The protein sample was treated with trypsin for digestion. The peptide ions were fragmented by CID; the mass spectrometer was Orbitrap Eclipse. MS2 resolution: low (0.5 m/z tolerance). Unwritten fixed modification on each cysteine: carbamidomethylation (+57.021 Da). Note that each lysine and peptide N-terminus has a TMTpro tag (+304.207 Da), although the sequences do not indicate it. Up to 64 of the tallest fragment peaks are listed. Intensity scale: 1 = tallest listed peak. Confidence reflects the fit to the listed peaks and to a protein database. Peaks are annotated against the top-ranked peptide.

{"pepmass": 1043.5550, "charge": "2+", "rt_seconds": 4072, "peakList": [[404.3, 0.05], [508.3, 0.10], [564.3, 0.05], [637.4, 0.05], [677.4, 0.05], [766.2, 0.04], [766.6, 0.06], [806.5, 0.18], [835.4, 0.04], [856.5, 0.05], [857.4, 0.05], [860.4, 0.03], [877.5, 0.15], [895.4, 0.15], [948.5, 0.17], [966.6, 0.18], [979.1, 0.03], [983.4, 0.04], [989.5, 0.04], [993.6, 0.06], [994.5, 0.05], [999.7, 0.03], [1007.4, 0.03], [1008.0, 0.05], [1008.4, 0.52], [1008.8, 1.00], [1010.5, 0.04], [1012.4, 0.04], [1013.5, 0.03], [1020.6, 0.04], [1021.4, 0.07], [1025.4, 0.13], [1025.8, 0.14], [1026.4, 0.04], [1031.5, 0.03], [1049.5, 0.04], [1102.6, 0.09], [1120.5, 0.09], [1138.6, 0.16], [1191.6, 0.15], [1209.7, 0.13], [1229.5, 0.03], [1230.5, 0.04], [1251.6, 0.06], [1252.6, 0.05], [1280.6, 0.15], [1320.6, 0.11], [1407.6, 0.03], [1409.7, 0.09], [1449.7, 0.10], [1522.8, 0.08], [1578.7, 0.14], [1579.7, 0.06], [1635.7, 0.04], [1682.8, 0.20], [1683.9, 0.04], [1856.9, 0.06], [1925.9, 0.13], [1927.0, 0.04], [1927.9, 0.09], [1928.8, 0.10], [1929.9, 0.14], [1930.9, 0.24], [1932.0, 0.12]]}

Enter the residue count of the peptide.
Residue count: 14.

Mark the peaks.
m/z 1682.8: y13
m/z 806.5: b4
m/z 966.6: y6
m/z 948.5: b6
m/z 1138.6: y8
m/z 895.4: y5
m/z 877.5: b5
m/z 1280.6: y10
m/z 1191.6: b9
m/z 1578.7: b12
m/z 1209.7: y9
m/z 1320.6: b10
m/z 1449.7: b11
m/z 508.3: y2
m/z 1409.7: y11
m/z 1120.5: b8 or y8-18
m/z 1102.6: b8-18
m/z 1522.8: y12
m/z 1579.7: b12+i
m/z 766.6: y4
m/z 637.4: y3
m/z 564.3: b2
m/z 677.4: b3
m/z 404.3: b1
m/z 1020.6: y7-17
m/z 1049.5: b7
m/z 1683.9: y13+i
m/z 1635.7: b13
m/z 1031.5: b7-18

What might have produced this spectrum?
VCLEAATAAEEEGK
Estimated confidence: 0.99
Lower-ranked matches: none close

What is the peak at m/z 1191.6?
At m/z 1191.6 the ion is b9, which denotes the first 9 residues (VCLEAATAA), charge 1+.